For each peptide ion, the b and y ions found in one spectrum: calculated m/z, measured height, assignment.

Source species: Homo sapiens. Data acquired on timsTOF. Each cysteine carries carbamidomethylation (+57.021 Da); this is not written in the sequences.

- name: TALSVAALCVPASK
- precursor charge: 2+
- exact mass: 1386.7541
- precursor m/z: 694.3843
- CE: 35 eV
373.208[100] b4; 402.235[100] y4; 501.303[78] y5; 661.334[58] y6; 727.435[73] b8; 845.455[69] y8
916.492[92] y9; 1102.593[83] y11; 1154.624[77] b12

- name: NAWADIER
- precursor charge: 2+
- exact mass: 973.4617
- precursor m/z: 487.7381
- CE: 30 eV
372.167[36] b3; 532.273[35] y4; 603.310[51] y5; 789.389[100] y6; 860.426[23] y7

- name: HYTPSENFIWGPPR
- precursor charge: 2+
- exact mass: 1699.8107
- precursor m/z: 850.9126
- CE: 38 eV
301.130[70] b2; 369.224[51] y3; 402.177[89] b3; 586.262[80] b5; 612.325[52] y5; 715.305[79] b6
725.409[100] y6; 829.348[28] b7; 976.416[30] b8; 986.521[36] y8; 1299.648[57] y11; 1400.696[73] y12

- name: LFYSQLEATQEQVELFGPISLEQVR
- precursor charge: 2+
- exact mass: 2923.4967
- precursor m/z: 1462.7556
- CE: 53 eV
402.246[100] y3; 531.289[51] y4; 644.373[79] y5; 731.405[34] y6; 752.398[47] b6; 881.440[40] b7
941.541[25] y8; 952.477[34] b8; 998.563[27] y9; 1145.631[48] y10; 1258.715[70] y11; 1310.626[39] b11
1387.758[27] y12; 1438.685[29] b12; 1486.826[71] y13

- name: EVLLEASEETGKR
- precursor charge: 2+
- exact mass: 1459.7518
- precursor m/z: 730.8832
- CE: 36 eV
229.118[78] b2; 342.202[100] b3; 455.286[47] b4; 461.283[56] y4; 584.329[34] b5; 590.326[33] y5
655.366[63] b6; 719.368[58] y6; 742.398[35] b7; 806.400[31] y7; 871.441[68] b8; 877.437[35] y8
1000.483[38] b9; 1006.480[35] y9; 1119.564[44] y10; 1232.648[35] y11

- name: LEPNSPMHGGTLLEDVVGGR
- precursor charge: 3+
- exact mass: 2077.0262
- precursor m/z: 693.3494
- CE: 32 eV
243.134[44] b2; 289.162[27] y3; 366.188[32] y7 2+; 388.230[43] y4; 487.299[53] y5; 541.262[15] b5
561.256[28] b11 2+; 602.326[22] y6; 617.798[49] b12 2+; 655.347[49] y13 2+; 674.340[33] b13 2+; 731.368[35] y7
769.355[12] b7; 769.393[33] y15 2+; 796.375[42] b15 2+; 812.909[34] y16 2+; 844.452[11] y8; 869.931[23] y17 2+
918.457[100] y18 2+; 957.536[15] y9; 982.978[36] y19 2+; 1058.584[17] y10; 1172.627[18] y12; 1234.589[15] b12

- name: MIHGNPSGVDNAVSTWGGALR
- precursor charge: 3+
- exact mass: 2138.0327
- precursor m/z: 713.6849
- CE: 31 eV
382.191[45] b3; 439.212[39] b4; 447.219[86] b9 2+; 473.283[72] y5; 473.759[82] y9 2+; 561.753[100] b11 2+
597.272[32] b12 2+; 659.362[28] y6; 737.340[15] b7; 760.410[30] y7; 793.900[17] y16 2+; 794.361[37] b8
847.442[66] y8; 893.430[44] b9; 926.426[32] b19 2+; 946.510[43] y9; 1008.457[16] b10; 1017.548[26] y10
1122.500[53] b11; 1193.537[71] b12; 1292.605[35] b13

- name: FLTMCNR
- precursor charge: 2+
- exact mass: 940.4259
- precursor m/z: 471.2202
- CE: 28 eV
261.160[3] b2; 289.162[6] y2; 362.207[7] b3; 449.193[10] y3; 580.233[10] y4; 653.279[10] b5
681.281[100] y5; 794.365[7] y6

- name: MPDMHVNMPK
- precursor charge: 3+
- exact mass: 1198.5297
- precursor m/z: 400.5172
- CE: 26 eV
244.166[34] y2; 356.151[63] b6 2+; 363.192[100] y6 2+; 375.206[54] y3; 428.712[62] y7 2+; 475.168[20] b4
486.225[46] y8 2+; 489.249[49] y4; 534.752[32] y9 2+; 588.317[45] y5; 612.227[18] b5; 711.295[25] b6
725.376[41] y6; 825.338[42] b7; 856.417[33] y7; 971.444[55] y8